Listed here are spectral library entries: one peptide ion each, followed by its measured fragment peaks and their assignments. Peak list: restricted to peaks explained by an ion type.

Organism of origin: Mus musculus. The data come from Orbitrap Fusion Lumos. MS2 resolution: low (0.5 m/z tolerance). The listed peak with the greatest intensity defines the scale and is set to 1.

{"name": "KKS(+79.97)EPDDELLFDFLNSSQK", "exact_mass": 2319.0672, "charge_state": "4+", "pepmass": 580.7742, "ions": [[120.22,0.43,"imm. F"],[129.14,0.29,"y1-H2O or b2(2+)"],[146.95,0.19,"y1"],[257.16,0.19,"b2 or y2-H2O"],[362.05,0.19,"y3"],[449.19,0.31,"y4"],[505.31,0.19,"b8(2+)"],[512.59,0.52,"b9-H3PO4(2+)"],[552.30,0.65,"b5-H3PO4"],[553.41,0.30,"b5-H3PO4 iso1"],[563.27,1.00,"y5"],[564.29,0.25,"y5 iso1"],[569.60,0.42,"b10-H3PO4(2+)"],[676.44,0.29,"y6"]]}
Assignment confidence: near certain